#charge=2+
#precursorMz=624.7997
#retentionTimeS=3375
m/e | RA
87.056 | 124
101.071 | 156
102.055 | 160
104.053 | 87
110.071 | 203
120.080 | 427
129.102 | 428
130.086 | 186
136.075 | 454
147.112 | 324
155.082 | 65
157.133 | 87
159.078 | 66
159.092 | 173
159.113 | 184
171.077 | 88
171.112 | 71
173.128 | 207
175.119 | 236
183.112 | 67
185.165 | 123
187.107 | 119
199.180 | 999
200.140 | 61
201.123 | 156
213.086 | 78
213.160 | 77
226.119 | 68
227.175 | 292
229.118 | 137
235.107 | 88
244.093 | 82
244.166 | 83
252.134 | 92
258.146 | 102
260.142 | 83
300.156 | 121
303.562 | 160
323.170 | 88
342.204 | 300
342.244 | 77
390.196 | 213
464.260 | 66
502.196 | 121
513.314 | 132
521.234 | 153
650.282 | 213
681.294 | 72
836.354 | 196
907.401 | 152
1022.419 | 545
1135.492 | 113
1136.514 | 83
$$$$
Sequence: ILDAWEMNEK
Confidence in the match: confident
Mods: none; Precursor error: -0.6 ppm; Cleavages seen: 8 of 9; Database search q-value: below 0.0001; Order taken from the database: N8-E9
Ions assigned: y1+ = 147.112 | y3+ = 390.196 | y4+ = 521.234 | y5+ = 650.282 | y6+ = 836.354 | y7+ = 907.401 | y8+ = 1022.419 | y9+ = 1135.492 | b2+ = 227.175 | b3+ = 342.204 | y1-H2O+ = 129.102 | y1-NH3+ = 130.086 | y2-H2O+ = 258.146 | a2+ = 199.180 | internal-LD-CO = 201.123 | internal-LD = 229.118 | internal-NE = 244.093 | internal-LDA = 300.156 | N immonium = 87.056 | E immonium = 102.055 | M immonium = 104.053 | W immonium = 159.092

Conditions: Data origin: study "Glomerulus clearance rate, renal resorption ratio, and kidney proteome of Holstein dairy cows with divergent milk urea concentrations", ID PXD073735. Biological source: Bos taurus. The sample: strain: German Holstein; material: kidney cortex and medulla; medium: total mixed ration, 15% crude protein. Digestion enzyme: trypsin. Instrument: Q Exactive HF.